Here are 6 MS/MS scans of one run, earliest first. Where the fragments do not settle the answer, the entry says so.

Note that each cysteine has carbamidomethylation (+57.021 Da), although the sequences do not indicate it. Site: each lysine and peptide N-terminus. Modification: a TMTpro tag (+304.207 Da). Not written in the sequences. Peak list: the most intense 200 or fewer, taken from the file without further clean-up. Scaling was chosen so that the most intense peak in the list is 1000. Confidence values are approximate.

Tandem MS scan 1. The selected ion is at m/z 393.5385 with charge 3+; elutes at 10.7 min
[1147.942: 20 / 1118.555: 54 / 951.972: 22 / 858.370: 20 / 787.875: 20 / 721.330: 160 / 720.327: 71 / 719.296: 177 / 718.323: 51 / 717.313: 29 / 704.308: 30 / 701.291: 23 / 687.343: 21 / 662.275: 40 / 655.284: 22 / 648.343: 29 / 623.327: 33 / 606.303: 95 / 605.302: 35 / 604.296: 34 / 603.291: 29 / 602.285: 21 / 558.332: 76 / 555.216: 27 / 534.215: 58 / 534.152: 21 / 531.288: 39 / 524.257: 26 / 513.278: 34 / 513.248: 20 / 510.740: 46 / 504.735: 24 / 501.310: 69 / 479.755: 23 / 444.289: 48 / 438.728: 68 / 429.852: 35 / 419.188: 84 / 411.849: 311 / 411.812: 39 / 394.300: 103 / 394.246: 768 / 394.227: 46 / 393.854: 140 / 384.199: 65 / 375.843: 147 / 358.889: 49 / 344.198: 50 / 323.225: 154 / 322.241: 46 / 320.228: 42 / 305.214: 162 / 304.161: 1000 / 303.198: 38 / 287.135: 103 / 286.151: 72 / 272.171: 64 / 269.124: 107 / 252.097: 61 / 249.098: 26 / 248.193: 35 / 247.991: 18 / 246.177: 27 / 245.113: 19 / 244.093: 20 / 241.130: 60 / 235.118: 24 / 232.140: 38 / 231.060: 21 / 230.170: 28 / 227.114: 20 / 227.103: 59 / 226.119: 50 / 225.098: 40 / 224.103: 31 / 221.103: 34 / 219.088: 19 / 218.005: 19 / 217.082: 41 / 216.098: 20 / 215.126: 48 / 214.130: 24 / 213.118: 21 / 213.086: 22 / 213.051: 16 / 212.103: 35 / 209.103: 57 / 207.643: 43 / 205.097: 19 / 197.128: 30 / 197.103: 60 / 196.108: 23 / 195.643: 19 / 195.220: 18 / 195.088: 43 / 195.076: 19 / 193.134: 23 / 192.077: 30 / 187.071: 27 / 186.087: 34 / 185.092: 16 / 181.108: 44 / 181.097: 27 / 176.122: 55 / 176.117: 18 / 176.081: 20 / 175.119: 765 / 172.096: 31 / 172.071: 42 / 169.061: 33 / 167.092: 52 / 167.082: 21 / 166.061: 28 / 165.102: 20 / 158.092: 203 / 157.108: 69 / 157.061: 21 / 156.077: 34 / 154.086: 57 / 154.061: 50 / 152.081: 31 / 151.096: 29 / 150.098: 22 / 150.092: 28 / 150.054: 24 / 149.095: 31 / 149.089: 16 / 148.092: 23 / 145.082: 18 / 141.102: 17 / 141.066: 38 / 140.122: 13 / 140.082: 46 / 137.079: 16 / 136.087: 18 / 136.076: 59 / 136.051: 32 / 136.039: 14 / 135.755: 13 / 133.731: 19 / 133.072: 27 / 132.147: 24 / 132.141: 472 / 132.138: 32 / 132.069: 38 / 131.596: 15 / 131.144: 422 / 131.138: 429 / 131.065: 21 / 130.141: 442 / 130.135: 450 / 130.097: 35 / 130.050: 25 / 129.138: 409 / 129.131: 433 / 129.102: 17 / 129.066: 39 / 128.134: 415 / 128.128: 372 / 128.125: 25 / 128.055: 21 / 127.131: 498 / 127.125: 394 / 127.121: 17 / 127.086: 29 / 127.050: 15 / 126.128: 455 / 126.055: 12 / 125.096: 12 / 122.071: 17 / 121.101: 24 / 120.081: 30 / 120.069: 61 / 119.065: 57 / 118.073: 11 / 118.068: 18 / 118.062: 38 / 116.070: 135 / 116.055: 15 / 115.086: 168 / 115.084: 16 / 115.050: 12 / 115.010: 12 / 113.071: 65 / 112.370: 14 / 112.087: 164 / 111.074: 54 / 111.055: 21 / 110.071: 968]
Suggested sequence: not identified

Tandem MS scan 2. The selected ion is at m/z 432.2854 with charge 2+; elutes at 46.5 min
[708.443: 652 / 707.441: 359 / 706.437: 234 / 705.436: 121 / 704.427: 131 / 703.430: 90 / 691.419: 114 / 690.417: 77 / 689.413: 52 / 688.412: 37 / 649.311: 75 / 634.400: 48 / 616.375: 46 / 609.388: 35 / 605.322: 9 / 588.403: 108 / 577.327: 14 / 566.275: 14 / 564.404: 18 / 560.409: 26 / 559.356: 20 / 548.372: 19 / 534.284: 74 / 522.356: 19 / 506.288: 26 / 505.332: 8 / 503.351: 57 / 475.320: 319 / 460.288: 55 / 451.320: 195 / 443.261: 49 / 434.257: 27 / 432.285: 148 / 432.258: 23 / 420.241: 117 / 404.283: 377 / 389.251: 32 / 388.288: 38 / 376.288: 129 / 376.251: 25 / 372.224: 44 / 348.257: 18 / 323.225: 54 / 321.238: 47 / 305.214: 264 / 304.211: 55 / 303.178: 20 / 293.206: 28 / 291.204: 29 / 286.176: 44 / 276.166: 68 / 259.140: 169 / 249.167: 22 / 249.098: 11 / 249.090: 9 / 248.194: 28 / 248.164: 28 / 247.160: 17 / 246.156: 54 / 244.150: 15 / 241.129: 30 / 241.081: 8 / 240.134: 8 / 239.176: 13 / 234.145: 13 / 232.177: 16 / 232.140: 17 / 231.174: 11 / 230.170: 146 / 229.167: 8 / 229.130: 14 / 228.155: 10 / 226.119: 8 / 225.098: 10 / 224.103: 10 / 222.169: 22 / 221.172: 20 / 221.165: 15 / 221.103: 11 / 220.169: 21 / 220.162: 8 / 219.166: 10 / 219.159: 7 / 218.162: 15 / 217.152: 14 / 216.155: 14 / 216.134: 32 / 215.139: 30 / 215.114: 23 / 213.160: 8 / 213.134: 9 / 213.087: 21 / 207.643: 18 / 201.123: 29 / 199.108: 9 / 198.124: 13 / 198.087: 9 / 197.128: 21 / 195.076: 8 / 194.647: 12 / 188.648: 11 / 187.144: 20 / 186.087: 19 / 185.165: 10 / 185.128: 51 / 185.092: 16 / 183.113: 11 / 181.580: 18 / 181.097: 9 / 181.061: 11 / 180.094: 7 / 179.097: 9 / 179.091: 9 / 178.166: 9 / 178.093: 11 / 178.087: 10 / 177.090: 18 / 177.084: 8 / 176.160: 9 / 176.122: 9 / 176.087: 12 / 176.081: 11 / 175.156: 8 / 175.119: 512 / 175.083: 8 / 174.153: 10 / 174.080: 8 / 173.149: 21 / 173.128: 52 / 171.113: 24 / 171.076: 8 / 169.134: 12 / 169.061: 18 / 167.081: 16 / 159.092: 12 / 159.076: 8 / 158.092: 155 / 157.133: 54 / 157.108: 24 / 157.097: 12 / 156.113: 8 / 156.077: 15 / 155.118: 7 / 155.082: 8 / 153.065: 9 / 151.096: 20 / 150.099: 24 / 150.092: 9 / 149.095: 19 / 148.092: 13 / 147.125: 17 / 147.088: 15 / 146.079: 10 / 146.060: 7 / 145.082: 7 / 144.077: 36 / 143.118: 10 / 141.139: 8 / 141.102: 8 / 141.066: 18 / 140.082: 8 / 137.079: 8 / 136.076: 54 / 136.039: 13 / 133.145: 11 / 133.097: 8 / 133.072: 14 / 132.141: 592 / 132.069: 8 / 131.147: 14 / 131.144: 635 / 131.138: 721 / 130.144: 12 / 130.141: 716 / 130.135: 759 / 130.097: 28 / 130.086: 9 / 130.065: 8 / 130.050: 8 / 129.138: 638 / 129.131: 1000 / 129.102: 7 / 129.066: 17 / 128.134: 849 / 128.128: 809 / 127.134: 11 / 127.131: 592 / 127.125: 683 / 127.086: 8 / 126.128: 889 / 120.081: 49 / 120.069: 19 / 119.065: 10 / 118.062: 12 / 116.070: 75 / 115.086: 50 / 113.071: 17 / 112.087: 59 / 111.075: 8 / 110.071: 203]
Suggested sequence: unassigned

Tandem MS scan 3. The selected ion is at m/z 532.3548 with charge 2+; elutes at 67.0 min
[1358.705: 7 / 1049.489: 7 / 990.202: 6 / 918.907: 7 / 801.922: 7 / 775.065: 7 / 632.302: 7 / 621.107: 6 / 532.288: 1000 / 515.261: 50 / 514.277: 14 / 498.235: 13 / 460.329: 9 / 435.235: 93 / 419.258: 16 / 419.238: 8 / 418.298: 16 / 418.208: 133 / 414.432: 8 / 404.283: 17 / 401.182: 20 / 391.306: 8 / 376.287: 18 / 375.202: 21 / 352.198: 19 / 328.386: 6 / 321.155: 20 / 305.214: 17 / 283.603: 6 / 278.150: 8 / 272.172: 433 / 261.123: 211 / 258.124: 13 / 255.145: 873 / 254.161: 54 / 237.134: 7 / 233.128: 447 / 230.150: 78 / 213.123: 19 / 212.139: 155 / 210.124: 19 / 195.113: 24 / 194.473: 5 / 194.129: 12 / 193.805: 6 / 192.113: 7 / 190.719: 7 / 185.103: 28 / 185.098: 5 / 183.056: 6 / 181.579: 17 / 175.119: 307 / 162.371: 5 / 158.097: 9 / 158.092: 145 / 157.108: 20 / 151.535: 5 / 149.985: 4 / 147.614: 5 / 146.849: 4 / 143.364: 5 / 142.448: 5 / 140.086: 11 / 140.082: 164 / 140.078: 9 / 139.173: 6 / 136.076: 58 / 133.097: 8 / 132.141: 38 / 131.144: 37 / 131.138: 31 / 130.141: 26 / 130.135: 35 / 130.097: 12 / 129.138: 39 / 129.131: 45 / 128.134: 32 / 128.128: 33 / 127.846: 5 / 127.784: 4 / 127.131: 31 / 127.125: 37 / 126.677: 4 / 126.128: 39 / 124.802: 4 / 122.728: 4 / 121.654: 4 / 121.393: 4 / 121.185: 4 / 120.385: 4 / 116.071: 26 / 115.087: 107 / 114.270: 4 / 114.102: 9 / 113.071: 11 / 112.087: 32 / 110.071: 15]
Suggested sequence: no reliable match

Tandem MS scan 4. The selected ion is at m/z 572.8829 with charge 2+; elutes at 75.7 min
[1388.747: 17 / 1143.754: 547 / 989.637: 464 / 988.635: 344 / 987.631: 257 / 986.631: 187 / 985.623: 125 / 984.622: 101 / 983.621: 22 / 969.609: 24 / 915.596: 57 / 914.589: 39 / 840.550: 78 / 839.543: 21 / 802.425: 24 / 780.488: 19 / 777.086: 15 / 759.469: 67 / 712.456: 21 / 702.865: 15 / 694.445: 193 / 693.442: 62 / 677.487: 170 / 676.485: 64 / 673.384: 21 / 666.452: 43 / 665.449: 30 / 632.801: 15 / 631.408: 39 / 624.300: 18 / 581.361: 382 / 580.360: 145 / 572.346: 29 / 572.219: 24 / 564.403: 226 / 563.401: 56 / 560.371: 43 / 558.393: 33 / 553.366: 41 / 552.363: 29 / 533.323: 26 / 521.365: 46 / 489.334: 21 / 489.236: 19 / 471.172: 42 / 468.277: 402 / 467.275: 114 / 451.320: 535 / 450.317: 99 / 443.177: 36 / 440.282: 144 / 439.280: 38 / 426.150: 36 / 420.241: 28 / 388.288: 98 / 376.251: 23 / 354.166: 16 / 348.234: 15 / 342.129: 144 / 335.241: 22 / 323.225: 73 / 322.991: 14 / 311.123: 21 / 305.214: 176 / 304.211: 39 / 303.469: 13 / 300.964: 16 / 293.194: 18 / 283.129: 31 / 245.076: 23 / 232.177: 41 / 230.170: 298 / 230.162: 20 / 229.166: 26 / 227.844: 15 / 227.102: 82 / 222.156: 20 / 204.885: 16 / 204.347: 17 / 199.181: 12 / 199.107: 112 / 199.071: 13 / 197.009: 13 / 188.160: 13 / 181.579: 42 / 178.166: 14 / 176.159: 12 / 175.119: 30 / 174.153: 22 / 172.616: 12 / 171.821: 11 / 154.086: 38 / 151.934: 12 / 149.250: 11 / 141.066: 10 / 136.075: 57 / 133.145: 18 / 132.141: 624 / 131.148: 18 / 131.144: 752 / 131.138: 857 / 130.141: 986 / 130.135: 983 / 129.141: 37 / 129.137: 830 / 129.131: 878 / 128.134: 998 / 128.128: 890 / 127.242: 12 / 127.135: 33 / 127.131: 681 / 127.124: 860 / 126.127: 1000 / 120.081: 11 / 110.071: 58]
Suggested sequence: no reliable match

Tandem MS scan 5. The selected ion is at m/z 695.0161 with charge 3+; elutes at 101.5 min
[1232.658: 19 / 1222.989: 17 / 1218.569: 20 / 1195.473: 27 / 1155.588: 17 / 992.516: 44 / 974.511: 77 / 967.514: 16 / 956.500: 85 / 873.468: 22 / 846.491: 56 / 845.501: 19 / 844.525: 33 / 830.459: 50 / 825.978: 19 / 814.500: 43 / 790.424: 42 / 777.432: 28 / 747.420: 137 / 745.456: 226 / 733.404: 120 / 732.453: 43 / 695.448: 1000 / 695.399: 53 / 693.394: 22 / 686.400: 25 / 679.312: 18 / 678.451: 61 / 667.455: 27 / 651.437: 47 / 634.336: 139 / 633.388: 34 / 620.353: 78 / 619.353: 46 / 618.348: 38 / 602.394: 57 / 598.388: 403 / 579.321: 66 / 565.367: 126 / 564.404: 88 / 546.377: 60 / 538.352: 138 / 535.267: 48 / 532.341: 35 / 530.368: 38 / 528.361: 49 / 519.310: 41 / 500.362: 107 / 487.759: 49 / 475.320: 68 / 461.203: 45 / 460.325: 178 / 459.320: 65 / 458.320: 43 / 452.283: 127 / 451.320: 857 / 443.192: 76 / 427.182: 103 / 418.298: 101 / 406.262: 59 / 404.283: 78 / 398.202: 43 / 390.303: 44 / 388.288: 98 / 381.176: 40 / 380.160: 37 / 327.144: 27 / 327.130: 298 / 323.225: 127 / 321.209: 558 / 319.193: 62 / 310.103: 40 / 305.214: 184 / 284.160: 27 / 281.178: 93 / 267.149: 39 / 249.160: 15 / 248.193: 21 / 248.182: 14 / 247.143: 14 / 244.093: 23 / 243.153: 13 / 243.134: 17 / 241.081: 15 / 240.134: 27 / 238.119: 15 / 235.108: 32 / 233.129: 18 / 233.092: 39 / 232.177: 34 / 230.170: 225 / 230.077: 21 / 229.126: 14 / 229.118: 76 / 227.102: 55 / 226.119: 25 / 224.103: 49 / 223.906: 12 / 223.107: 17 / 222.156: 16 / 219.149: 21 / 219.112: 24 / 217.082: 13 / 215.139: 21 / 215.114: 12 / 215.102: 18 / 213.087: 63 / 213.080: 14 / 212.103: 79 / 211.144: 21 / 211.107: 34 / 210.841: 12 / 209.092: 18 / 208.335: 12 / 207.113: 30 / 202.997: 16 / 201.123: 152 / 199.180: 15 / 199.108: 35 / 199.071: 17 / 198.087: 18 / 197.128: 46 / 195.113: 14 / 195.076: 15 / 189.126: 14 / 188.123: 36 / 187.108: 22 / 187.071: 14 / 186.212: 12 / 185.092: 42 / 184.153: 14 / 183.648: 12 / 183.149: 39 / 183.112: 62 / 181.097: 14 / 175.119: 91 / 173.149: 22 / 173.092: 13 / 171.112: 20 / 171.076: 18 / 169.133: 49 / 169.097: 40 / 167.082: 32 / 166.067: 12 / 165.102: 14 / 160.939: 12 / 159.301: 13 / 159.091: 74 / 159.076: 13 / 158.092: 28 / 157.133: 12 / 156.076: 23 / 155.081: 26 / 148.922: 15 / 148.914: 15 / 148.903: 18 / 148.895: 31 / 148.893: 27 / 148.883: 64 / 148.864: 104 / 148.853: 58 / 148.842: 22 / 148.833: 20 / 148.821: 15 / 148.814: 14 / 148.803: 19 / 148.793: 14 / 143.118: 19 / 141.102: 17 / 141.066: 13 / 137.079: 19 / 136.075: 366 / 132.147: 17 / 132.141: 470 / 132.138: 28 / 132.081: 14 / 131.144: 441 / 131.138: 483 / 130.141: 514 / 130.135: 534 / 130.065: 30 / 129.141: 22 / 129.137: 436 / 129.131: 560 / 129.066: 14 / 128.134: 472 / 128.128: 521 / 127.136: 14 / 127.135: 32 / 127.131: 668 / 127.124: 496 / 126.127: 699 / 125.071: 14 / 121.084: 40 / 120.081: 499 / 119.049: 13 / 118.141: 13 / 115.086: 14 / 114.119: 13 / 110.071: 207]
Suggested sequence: unassigned

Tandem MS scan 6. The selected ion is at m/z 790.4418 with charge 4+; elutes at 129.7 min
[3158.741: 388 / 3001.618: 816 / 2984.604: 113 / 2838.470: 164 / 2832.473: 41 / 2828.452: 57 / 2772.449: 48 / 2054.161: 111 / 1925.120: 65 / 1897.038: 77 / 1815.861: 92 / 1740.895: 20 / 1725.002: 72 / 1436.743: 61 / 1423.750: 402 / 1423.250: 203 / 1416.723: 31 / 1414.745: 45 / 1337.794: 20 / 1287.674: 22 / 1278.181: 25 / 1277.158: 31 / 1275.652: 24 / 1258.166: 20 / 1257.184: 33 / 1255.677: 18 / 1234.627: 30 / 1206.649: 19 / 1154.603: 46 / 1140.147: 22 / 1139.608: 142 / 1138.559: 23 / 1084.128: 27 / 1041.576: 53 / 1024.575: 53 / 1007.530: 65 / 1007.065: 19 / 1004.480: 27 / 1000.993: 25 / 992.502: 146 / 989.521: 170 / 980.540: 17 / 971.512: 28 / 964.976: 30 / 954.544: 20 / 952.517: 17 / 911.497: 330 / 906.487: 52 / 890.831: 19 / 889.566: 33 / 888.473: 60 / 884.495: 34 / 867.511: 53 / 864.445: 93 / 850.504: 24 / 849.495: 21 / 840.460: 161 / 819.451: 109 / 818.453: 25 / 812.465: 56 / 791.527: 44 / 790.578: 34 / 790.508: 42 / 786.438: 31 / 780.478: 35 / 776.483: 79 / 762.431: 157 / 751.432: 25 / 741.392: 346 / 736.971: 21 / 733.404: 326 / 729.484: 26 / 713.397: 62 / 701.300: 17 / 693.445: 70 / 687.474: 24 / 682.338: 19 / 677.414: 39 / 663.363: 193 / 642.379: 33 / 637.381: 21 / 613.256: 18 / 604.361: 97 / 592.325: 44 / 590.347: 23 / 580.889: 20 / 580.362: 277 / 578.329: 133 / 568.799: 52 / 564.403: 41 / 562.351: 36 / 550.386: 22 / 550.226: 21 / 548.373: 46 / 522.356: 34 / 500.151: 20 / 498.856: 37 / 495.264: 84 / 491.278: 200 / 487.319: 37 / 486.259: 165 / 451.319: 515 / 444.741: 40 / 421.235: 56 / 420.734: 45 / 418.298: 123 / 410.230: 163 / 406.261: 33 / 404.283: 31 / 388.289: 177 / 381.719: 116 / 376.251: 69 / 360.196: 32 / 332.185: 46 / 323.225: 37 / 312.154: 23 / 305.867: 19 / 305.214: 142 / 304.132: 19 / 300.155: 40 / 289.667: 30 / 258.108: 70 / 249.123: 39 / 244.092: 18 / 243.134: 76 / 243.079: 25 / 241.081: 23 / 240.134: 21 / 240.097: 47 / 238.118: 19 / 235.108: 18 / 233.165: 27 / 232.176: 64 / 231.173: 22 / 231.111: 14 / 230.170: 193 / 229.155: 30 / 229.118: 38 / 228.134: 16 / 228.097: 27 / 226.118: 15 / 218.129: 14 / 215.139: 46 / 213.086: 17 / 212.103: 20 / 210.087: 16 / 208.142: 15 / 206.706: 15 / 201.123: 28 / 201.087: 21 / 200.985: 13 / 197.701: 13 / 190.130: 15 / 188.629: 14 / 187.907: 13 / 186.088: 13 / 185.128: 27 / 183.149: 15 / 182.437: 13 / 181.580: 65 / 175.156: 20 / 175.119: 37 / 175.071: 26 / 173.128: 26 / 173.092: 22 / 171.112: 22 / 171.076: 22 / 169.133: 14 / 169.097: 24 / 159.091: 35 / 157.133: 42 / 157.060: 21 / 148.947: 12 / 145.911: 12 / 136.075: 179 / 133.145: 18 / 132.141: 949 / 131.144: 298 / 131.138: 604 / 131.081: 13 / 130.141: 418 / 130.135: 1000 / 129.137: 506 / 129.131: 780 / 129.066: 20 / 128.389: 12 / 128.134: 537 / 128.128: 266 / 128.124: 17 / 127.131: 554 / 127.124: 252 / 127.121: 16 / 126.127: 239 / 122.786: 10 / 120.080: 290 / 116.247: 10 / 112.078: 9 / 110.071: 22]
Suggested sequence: no reliable match

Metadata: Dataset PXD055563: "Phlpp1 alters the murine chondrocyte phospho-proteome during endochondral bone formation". This sample is of Mus musculus origin. Conditions of this sample: material: chondrocytes; extract: total protein (unenriched); fraction: 08. Proteins were cut into peptides with trypsin. The data come from Orbitrap Fusion Lumos.